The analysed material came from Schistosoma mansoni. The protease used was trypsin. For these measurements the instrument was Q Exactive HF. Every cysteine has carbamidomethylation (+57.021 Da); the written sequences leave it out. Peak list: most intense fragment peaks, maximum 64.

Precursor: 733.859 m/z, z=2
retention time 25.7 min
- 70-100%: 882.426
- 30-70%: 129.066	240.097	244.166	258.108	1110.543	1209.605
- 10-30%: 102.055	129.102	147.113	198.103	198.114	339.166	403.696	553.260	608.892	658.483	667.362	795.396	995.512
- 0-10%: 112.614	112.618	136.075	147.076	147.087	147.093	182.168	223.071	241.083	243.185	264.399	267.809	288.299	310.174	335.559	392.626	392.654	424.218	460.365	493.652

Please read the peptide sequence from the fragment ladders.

The 2+ precursor at m/z 733.859 corresponds to a neutral mass of 1465.703 Da.

y ions in order from the C-terminus, measured from water plus a proton (19.018):
y1 147.113: +128.095 = K
y2 310.174: +163.061 = Y
y3 424.218: +114.044 = N
y4 553.260: +129.042 = E
y6 795.396: +242.136 = a mass that would fit E + L/I, or K + N
y7 882.426: +87.030 = S
y8 995.512: +113.086 = L/I
y9 1110.543: +115.031 = D
y10 1209.605: +99.062 = V
Taking the last y ion from MH+ leaves 257.11 = a mass that would fit A + W, or E + Q

Sequence with mass gaps: [257.11 Da]VDLS[242.136 Da]ENYK. Leu and Ile weigh the same, so both are written L.

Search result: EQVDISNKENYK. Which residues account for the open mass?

257.11 = EQ (calculated 257.101)
242.136 = NK (calculated 242.138)
The whole peptide comes to 1465.705 Da, against 1465.703 measured.

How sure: firm
Ions assigned: 102.055 a1, 129.102 y1-H2O, 136.075 immonium Y, 147.113 y1, 240.097 b2-H2O, 241.083 b2-NH3, 258.108 b2, 310.174 y2, 339.166 b3-H2O, 424.218 y3, 553.260 y4, 795.396 y6, 882.426 y7, 995.512 y8, 1110.543 y9, 1209.605 y10